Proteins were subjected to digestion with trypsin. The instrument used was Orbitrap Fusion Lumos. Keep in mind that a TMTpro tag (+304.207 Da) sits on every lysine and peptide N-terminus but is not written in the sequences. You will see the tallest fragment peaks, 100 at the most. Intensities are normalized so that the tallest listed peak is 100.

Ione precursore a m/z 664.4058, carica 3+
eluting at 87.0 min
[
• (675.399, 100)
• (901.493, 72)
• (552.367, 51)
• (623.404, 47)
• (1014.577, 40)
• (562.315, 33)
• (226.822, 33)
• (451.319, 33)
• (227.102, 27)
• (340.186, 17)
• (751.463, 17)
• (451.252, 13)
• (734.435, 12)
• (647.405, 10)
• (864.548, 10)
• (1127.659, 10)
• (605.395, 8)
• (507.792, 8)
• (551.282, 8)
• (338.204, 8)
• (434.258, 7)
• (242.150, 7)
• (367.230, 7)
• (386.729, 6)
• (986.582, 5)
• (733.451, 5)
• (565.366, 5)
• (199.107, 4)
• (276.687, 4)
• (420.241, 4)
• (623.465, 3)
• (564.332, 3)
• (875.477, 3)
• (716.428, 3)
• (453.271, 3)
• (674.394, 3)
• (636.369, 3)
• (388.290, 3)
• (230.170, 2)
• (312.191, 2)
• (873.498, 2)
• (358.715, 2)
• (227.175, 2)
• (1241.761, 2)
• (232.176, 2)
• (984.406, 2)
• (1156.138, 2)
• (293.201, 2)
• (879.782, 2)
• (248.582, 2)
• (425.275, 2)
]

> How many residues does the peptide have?
The peptide has 12 residues.

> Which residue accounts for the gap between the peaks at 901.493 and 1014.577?
For a gap of 113.084, the match is leucine or isoleucine (L/I), with residue mass 113.084.

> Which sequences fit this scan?
EQLPELILQATK
Confidence in the match: 99%

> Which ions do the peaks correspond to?
451.319 y1+; 552.367 y2+; 276.687 y2++; 623.404 y3+; 751.463 y4+; 864.548 y5+; 434.258 b1+; 562.315 b2+; 675.399 b3+; 901.493 b5+; 1014.577 b6+; 1127.659 b7+; 605.395 y3-H2O+; 733.451 y4-H2O+; 734.435 y4-NH3+; 367.230 y4-H2O++; 647.405 a3+; 873.498 a5+; 986.582 a6+; 199.107 internal PE-CO; 227.102 internal PE; 227.175 internal LI; 242.150 internal QL; 340.186 internal LPE; 453.271 internal LPEL

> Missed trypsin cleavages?
None present.

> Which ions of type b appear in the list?
b1, b2, b3, b5, b6 and b7.

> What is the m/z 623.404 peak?
It is y3+ at m/z 623.404: the last 3 residues (ATK), charge 1+.

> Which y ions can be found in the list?
y1, y2, y3, y4 and y5.